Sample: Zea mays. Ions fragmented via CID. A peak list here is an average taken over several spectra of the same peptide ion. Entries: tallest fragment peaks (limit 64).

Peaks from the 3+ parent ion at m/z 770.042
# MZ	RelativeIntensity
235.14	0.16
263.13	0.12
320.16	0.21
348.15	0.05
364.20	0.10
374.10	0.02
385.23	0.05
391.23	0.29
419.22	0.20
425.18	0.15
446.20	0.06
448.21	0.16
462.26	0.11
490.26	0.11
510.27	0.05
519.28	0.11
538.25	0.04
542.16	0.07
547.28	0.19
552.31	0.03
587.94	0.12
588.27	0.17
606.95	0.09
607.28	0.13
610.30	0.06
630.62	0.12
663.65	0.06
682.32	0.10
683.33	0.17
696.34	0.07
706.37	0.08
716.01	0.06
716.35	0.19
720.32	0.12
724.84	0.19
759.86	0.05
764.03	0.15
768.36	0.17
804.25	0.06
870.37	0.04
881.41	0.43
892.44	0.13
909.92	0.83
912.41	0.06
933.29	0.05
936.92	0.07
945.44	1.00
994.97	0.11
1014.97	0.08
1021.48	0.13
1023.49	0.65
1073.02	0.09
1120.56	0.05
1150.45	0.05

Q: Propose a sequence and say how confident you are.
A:
  YVGVAGPESGGVDVEWSHHIGR | 99%

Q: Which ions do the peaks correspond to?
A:
706.37,y6
892.44,y7
1021.48,y8
1120.56,y9
696.34,y12++
724.84,y13++
768.36,y14++
881.41,y16++
909.92,y17++
945.44,y18++
994.97,y19++
663.65,y19+++
1023.49,y20++
1073.02,y21++
263.13,b2
320.16,b3
419.22,b4
490.26,b5
547.28,b6
716.35,y13-NH3++
759.86,y14-NH3++
936.92,y18-NH3++
1014.97,y20-NH3++
235.14,a2
391.23,a4
462.26,a5
519.28,a6
764.03,prec-H2O+++